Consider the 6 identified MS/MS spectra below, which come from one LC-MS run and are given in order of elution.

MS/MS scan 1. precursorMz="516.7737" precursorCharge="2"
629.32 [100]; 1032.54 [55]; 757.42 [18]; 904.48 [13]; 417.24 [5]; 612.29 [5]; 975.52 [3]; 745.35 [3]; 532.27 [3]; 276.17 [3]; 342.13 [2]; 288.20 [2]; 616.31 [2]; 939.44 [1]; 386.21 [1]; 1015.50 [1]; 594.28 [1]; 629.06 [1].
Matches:
#1 GAFKPDELR [very high]
Fragment assignments:
- y2+, 288.20
- internal PDE, 342.13
- b4-H2O+, 386.21
- y3+, 417.24
- y4+, 532.27
- y5-NH3+, 612.29
- b6+, 616.31
- y5+, 629.32
- b7+, 745.35
- y6+, 757.42
- y7+, 904.48
- y8+, 975.52
- p+, 1032.54

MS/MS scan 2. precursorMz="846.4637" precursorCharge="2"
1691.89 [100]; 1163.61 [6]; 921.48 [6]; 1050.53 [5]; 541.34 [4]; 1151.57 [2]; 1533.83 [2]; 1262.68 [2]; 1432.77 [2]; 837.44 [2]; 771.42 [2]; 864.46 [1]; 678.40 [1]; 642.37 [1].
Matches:
#1 GTTGLVLEGGEHPGVLR [high]
Fragment assignments:
- y5+, 541.34
- b7+, 642.37
- y6+, 678.40
- b8+, 771.42
- p-H2O++, 837.44
- y8+, 864.46
- y9+, 921.48
- y10+, 1050.53
- b12+, 1151.57
- y11+, 1163.61
- y12+, 1262.68
- y14+, 1432.77
- y15+, 1533.83
- p+, 1691.89

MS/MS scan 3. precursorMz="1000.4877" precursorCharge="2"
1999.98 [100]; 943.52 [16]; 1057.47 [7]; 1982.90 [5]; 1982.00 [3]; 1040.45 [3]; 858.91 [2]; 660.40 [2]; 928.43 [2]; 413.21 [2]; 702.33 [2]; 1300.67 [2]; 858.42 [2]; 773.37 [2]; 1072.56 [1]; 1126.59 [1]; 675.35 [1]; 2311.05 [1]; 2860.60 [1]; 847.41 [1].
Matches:
#1 NGLQTGEDLEPGELASITR [high]
Fragment assignments:
- b4+, 413.21
- y6+, 660.40
- y16++, 858.42
- b9+, 928.43
- y9+, 943.52
- b10-NH3+, 1040.45
- b10+, 1057.47
- y10+, 1072.56
- y12+, 1300.67
- p+, 1999.98

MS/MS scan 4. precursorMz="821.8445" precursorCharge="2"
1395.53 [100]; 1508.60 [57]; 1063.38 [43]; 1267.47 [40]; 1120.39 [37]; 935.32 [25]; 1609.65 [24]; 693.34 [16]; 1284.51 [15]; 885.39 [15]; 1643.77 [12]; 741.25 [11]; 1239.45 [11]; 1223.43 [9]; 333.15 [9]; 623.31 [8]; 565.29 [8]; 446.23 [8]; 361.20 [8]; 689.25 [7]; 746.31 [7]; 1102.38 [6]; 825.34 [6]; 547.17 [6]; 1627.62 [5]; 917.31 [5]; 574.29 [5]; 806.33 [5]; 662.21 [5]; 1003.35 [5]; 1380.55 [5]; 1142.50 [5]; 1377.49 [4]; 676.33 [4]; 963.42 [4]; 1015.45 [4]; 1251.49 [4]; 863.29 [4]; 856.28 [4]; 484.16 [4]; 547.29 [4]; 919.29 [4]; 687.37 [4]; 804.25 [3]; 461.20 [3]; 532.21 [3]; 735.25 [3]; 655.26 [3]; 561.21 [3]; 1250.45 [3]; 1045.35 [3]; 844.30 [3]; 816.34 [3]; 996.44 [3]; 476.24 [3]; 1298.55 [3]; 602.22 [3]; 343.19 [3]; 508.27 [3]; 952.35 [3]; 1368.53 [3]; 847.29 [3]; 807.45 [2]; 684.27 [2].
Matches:
#1 QENEQEDFFSDVR [high]
Fragment assignments:
- y4+, 476.24
- b4-NH3+, 484.16
- y5+, 623.31
- b7-NH3+, 856.28
- y8-H2O+, 996.44
- b8-NH3+, 1003.35
- y9+, 1142.50

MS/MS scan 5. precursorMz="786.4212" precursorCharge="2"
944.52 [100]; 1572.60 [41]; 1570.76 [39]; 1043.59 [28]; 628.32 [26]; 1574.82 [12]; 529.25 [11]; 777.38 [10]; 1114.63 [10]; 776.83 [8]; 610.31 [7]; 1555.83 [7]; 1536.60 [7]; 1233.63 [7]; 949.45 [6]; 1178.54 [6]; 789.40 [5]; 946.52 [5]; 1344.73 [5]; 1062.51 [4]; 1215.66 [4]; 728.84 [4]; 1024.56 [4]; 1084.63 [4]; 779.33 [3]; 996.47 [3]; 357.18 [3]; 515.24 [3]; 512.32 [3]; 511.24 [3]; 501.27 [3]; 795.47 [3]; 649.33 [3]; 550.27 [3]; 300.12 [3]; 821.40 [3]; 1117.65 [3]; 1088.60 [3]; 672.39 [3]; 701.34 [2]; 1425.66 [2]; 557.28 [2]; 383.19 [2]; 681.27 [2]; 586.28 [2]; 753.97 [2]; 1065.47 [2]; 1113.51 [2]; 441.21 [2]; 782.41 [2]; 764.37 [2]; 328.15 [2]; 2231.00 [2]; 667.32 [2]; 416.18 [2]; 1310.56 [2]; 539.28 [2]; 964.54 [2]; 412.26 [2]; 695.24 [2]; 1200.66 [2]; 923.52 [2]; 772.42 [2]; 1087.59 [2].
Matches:
#1 IDQTAVPVVETMLR [high]
Fragment assignments:
- b3+, 357.18
- internal DQTA, 416.18
- b4-NH3+, 441.21
- b5+, 529.25
- b6-H2O+, 610.31
- b6+, 628.32
- y5+, 649.33
- b9+, 923.52
- y8+, 944.52
- y9+, 1043.59
- y10+, 1114.63
- y11+, 1215.66

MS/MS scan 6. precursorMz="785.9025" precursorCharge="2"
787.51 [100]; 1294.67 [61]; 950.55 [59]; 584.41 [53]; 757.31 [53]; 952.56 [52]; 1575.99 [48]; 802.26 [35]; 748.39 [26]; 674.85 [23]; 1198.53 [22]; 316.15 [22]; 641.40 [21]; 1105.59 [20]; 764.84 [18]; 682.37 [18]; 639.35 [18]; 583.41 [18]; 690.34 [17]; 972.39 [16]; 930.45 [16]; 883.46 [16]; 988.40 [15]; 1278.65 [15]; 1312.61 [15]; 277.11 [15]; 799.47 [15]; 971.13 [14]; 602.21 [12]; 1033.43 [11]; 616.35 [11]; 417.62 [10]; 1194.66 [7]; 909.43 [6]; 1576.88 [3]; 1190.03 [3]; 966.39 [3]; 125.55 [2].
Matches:
#1 EFTDQYGFPIIIK [high]
Fragment assignments:
- b2+, 277.11
- y5+, 583.41
- b8+, 988.40
- b10+, 1198.53

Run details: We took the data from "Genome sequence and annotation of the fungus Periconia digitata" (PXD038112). The origin of the sample is Periconia digitata. Experimental condition: strain: Y3 (CNCM I-4278); material: mycelium. The sample was digested using trypsin. The mass spectrometer was timsTOF Pro.